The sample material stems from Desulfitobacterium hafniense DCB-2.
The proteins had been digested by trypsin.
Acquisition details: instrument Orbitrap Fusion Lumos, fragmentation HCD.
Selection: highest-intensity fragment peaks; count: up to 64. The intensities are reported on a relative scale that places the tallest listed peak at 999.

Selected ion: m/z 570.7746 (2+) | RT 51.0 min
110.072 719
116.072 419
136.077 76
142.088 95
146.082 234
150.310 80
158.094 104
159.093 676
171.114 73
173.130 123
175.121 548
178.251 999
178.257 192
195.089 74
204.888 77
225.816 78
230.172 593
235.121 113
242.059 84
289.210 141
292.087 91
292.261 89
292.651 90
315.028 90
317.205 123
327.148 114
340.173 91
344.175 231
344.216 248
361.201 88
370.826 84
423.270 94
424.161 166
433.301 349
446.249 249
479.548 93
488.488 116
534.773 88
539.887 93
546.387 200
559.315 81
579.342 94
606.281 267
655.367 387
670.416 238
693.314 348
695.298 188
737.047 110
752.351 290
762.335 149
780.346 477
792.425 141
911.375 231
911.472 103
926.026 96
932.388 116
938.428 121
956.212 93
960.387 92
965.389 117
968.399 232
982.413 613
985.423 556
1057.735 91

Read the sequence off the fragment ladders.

Taking the precursor at m/z 570.7746 with its charge of 2+, we get a neutral mass of 1139.535 Da.

Starting from water plus a proton (19.018), the y series reads from the C-terminus:
y1 175.121: +156.103 = R
y2 361.201: +186.080 = W
y? 695.298: +334.097 = an unread stretch
End of the y ladder to MH+: 445.24 = a gap that could be D + T, or E + S, after taking off the terminal +229.16

b ladder, starting at 1.007 for a proton, read from the N-terminus:
b1 317.205: +316.198 = S with the terminal +229.16
b2 446.249: +129.044 = E
b3 606.281: +160.032 = C(+57.02)
b4 693.314: +87.033 = S
b5 780.346: +87.032 = S
Subtract the last b ion from the whole peptide (MH+, less water): 342.19 = a gap that could be R + W

Peptide: [+229.1629]-SEC[+57.0215]SSWR | calculated mass: 1139.523 Da.

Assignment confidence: firm
Fragment ions:
y1-NH3	158.094
imm. W	159.093
y1	175.121
tag ion	230.172
a1	289.210
b1	317.205
y2-NH3	344.175
y2	361.201
b2	446.249
b3	606.281
b4	693.314
y5	695.298
a5	752.351
b5-H2O	762.335
b5	780.346